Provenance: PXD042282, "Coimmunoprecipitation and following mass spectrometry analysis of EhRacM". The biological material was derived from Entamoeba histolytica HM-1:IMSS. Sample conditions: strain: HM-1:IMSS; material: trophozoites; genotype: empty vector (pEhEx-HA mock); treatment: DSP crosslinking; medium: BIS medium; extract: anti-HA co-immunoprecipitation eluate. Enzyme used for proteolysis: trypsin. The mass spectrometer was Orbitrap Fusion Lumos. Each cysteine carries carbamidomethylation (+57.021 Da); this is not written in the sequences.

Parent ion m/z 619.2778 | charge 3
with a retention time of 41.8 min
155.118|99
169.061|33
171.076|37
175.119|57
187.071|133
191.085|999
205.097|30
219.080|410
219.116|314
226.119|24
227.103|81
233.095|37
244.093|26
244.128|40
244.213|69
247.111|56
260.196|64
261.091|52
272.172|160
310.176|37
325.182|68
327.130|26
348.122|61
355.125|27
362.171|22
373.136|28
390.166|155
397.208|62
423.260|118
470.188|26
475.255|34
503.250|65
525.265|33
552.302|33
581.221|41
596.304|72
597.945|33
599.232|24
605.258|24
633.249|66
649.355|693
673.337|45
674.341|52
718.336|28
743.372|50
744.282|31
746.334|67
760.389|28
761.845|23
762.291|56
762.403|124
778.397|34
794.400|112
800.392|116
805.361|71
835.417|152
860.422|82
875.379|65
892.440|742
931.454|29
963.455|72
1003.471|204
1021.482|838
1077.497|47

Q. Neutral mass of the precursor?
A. M = (m/z − 1.00728) × 3 = 1854.812 Da.

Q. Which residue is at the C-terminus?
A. Lysine (K).

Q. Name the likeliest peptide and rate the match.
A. M[Oxidation]VSSDDKNYGFAQSYK
Match probability: 0.99

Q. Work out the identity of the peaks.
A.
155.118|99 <?>
169.061|33 <?>
171.076|37 <?>
175.119|57 <?>
187.071|133 <?>
191.085|999 <?>
205.097|30 <?>
219.080|410 <?>
219.116|314 <a2>
226.119|24 <?>
227.103|81 <?>
233.095|37 <?>
244.093|26 <?>
244.128|40 <?>
244.213|69 <?>
247.111|56 <b2>
260.196|64 <?>
261.091|52 <?>
272.172|160 <?>
310.176|37 <y2>
325.182|68 <?>
327.130|26 <?>
348.122|61 <?>
355.125|27 <?>
362.171|22 <?>
373.136|28 <?>
390.166|155 <b7^2>
397.208|62 <y3>
423.260|118 <?>
470.188|26 <?>
475.255|34 <?>
503.250|65 <?>
525.265|33 <y4>
552.302|33 <?>
581.221|41 <?>
596.304|72 <y5>
597.945|33 <prec-CH4SO^3>
599.232|24 <?>
605.258|24 <?>
633.249|66 <?>
649.355|693 <?>
673.337|45 <?>
674.341|52 <?>
718.336|28 <?>
743.372|50 <y6>
744.282|31 <?>
746.334|67 <?>
760.389|28 <?>
761.845|23 <y13^2>
762.291|56 <b7-NH3>
762.403|124 <?>
778.397|34 <?>
794.400|112 <?>
800.392|116 <y7>
805.361|71 <y14^2>
835.417|152 <?>
860.422|82 <?>
875.379|65 <?>
892.440|742 <?>
931.454|29 <?>
963.455|72 <y8>
1003.471|204 <?>
1021.482|838 <?>
1077.497|47 <y9>

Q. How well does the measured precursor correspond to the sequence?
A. Theory gives m/z 619.2771; the error is then +1.2 ppm.

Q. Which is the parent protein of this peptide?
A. Phosphoribulokinase /uridine kinase family protein (EHI_087540, C4LXT6), residues 496 to 511.

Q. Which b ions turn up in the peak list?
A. b2 and b7.

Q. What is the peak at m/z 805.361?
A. At m/z 805.361 the ion is y14^2, which denotes the last 14 residues (SSDDKNYGFAQSYK), charge 2+.